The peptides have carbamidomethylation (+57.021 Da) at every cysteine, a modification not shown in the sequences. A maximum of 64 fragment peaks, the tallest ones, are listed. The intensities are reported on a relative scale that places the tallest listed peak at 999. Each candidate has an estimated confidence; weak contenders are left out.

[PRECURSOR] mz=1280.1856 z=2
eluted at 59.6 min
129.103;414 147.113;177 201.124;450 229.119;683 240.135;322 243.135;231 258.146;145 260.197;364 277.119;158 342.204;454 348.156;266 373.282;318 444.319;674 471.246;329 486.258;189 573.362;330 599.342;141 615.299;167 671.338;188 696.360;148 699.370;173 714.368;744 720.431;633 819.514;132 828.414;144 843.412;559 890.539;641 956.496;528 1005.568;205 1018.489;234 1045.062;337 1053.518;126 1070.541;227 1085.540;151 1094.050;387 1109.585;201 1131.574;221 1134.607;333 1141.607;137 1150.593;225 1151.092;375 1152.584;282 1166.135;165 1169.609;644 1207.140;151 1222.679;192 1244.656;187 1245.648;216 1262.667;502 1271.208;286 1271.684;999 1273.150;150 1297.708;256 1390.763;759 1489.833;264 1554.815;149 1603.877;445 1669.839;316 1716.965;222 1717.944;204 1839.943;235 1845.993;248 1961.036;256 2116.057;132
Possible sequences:
1. DIIEKDELNVKQEDAVFEAILK	confident
Molecular formula: C114H187N27O39
Calculated mass: 2558.3479 Da
Error: +3.4 ppm
Backbone bonds with an ion: 20 of 21
Source protein: Kelch-like protein 10 (KLHL10, Q6JEL2)
Observed mass: 2558.357 Da
What each peak is:
- 129.103: y(1)-H2O
- 147.113: y(1)
- 201.124: a(2)
- 229.119: b(2)
- 240.135: internal EK-H2O
- 243.135: internal IE
- 258.146: internal EK
- 260.197: y(2)
- 277.119: internal FE
- 342.204: b(3)
- 348.156: internal FEA
- 373.282: y(3)
- 444.319: y(4)
- 471.246: b(4)
- 486.258: internal IEKD
- 573.362: y(5)
- 599.342: b(5)
- 696.360: b(6)-H2O
- 714.368: b(6)
- 720.431: y(6)
- 843.412: b(7)
- 890.539: y(8)
- 956.496: b(8)
- 1005.568: y(9)
- 1045.062: y(18)++
- 1053.518: b(9)-NH3
- 1070.541: b(9)
- 1085.540: b(19)-NH3++
- 1094.050: b(19)++
- 1109.585: y(19)++
- 1134.607: y(10)
- 1150.593: b(20)++
- 1151.092: b(20)++ iso1
- 1152.584: b(10)-NH3
- 1166.135: y(20)++
- 1169.609: b(10)
- 1207.140: b(21)++
- 1222.679: y(21)++
- 1244.656: y(11)-H2O
- 1245.648: y(11)-NH3
- 1262.667: y(11)
- 1271.684: parent-NH3++
- 1297.708: b(11)
- 1390.763: y(12)
- 1489.833: y(13)
- 1554.815: b(13)
- 1603.877: y(14)
- 1669.839: b(14)
- 1716.965: y(15)
- 1839.943: b(16)
- 1845.993: y(16)
- 1961.036: y(17)
- 2116.057: b(18)

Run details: The origin of the sample is Homo sapiens. Digestion of the proteins employed trypsin. Peptide fragmentation: HCD.